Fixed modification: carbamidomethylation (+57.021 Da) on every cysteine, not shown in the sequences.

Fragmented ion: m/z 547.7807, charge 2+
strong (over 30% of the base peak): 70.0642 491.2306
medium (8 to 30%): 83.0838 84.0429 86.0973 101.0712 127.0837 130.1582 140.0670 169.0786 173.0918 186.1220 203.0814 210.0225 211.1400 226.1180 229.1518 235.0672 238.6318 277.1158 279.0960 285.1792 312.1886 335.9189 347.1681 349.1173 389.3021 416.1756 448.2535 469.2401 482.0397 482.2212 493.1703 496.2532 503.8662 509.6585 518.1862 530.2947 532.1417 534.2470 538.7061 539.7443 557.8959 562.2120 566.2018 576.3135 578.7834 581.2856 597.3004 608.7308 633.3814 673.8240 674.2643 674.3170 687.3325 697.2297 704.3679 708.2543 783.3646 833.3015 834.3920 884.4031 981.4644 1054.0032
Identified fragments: 496.2532 -> y4; 597.3004 -> y5; 783.3646 -> y7; 884.4031 -> y8; 981.4644 -> y9; 491.2306 -> y9 2+; 211.1400 -> b2; 312.1886 -> b3; 482.2212 -> y9-H2O 2+; 581.2856 -> b6-H2O; 70.0642 -> imm. P; 84.0429 -> imm. E-H2O; 86.0973 -> imm. L/I
Match: LPTGETYASR
How sure: near certain, 99%
Also possible: none close
Calculated monoisotopic mass: 1093.5404 Da
Precursor mass error: +5.9 ppm
Explained intensity: 30%
Backbone bonds with an ion: 5 of 9
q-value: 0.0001
Source protein: Uncharacterized protein (HFX_6470, I3RBH6)
Position in protein: 167-176
Residues the ladder does not order: G4-E5, Y7-R10

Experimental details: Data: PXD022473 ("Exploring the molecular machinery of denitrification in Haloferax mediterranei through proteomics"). The sample under study is from Haloferax mediterranei ATCC 33500. Membrane pellet solubilised with Triton X-100, enriched by DEAE-Sepharose then Q-Sepharose; TCA precipitation, reduction, alkylation, trypsin in-solution digestion, C18 desalting; Agilent 1290 LC with AdvanceBio peptide mapping column, 6550 QTOF, positive ESI, Auto MS/MS top 20. Experimental condition: strain: R-4 (ATCC 33500); material: membrane fraction (detergent micelles); genotype: wild type; treatment: anaerobic with 50 mM nitrate (denitrifying); time: 6 days anaerobic incubation; medium: 20% salt water with 0.5% yeast extract; extract: Triton X-100 solubilised membrane proteins; method: reversed-phase peptide LC, positive ESI QTOF, Auto MS/MS. enzyme=trypsin. Spectra were acquired by CID fragmentation.